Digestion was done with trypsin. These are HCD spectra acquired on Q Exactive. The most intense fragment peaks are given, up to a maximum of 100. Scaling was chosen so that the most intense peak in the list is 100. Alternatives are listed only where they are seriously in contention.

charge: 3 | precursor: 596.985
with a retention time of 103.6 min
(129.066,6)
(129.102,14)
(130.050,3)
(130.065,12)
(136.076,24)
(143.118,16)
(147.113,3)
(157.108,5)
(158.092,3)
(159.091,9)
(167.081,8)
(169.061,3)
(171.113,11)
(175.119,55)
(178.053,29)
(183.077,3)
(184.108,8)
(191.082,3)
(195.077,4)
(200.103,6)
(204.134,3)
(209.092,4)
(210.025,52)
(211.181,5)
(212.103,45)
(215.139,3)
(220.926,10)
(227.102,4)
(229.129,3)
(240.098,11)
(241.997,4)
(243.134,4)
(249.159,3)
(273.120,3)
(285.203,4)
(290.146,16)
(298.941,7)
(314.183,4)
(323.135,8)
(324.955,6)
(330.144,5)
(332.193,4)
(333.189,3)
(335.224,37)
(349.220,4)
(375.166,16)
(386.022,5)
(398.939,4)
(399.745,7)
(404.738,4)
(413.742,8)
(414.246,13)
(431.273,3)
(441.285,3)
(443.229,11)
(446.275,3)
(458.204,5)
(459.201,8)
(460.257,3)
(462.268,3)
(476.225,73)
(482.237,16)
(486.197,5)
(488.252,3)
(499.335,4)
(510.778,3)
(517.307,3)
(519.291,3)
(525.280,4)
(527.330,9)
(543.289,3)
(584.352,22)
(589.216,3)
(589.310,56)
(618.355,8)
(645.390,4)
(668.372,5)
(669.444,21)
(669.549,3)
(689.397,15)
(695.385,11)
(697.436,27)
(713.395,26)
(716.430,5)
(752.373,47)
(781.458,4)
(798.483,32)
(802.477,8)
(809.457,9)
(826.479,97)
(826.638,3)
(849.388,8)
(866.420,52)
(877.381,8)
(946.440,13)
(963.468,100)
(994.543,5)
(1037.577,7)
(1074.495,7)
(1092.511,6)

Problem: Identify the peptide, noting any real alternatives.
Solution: RKELGLEPNYLWDR (0.99)

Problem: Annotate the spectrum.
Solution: 136.076 imm. Y; 143.118 internal LG-CO; 157.108 y1-H2O; 158.092 y1-NH3; 159.091 imm. W; 171.113 internal LG; 175.119 y1; 184.108 internal PN-CO; 209.092 internal EP-H2O; 212.103 internal PN; 215.139 internal EL-CO; 227.102 internal EP; 243.134 internal EL; 273.120 y2-NH3; 285.203 b2; 290.146 y2; 349.220 b6++; 375.166 internal PNY; 404.738 b7-H2O++; 413.742 b7++; 414.246 b3; 459.201 y3-NH3; 462.268 b8++; 476.225 y3; 482.237 y7++; 488.252 internal PNYL; 499.335 a4; 510.778 b9-NH3++; 519.291 b9++; 527.330 b4; 584.352 b5; 589.310 y4; 669.444 a6; 697.436 b6; 752.373 y5; 798.483 a7; 809.457 b7-NH3; 826.479 b7; 849.388 y6-NH3; 866.420 y6; 946.440 y7-NH3; 963.468 y7; 1037.577 b9; 1074.495 y8-H2O; 1092.511 y8

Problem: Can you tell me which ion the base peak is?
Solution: The ion at m/z 963.468 is y7, corresponding to the last 7 residues (PNYLWDR), charge 1+.